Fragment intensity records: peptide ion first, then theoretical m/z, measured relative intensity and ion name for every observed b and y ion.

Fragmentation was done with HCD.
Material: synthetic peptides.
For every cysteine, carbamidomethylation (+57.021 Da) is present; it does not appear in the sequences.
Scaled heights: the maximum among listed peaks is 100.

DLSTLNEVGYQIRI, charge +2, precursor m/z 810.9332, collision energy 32
229.1183 38 b2
288.2030 23 y2
316.1503 9 b3
401.2871 13 y3
417.1980 8 b4
529.3456 21 y4
530.2820 4 b5
644.3250 3 b6
692.4090 16 y5
749.4304 100 y6
773.3676 9 b7
848.4988 56 y7
872.4360 2 b8
977.5414 30 y8
1091.5844 75 y9
1204.6685 21 y10
1305.7162 8 y11
1392.7482 6 y12

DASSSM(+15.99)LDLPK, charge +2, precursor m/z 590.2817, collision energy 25
147.1128 8 y1
187.0713 75 b2
244.1656 100 y2
274.1034 35 b3
357.2496 25 y3
361.1354 5 b4
410.2177 14 y7²⁺
448.1674 1 b5
453.7337 14 y8²⁺
472.2766 16 y4
497.2497 73 y9²⁺
532.7682 5 y10²⁺
585.3607 21 y5
595.2028 1 b6
708.2869 6 b7
732.3961 20 y6
819.4280 66 y7
823.3138 11 b8
906.4601 72 y8
936.3979 16 b9
993.4921 79 y9

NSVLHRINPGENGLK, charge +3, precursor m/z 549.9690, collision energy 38
147.1128 87 y1
159.1128 19 y3²⁺
202.0822 58 b2
216.1343 9 y4²⁺
260.1969 11 y2
301.1506 36 b3
317.2183 18 y3
357.6927 12 y7²⁺
410.7430 8 b7²⁺
414.2347 11 b4
431.2613 21 y4
467.7645 9 b8²⁺
549.3067 46 y10²⁺
560.3038 8 y5
609.3229 36 b11²⁺
617.3253 18 y6
617.8362 90 y11²⁺
666.3444 16 b12²⁺
674.3782 100 y12²⁺
694.8551 9 b13²⁺
714.3781 58 y7
723.9124 33 y13²⁺
767.4285 13 y14²⁺
820.4788 14 b7
828.4210 13 y8
934.5217 10 b8
941.5051 9 y9

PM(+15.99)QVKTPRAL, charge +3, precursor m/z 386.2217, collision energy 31
132.1019 6 y1
203.1390 2 y2
228.6501 10 y4²⁺
245.0954 23 b2
279.1739 2 y5²⁺
359.2401 4 y3
373.1540 28 b3
456.2929 100 y4
472.2224 11 b4
530.3026 4 y9²⁺
557.3406 41 y5
600.3174 3 b5
685.4355 15 y6
784.5040 9 y7

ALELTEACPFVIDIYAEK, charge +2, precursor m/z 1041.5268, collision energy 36
147.1128 11 y1
185.1284 100 b2
276.1554 12 y2
314.1711 66 b3
347.1925 25 y3
427.2551 6 b4
510.2558 42 y4
528.3028 7 b5
623.3399 29 y5
728.3825 2 b7
738.3668 26 y6
828.4029 2 y14²⁺
851.4509 19 y7
950.5193 8 y8
1097.5878 2 y9
1194.6405 28 y10
1354.6711 7 y11
1425.7083 6 y12
1554.7509 2 y13
1655.7986 2 y14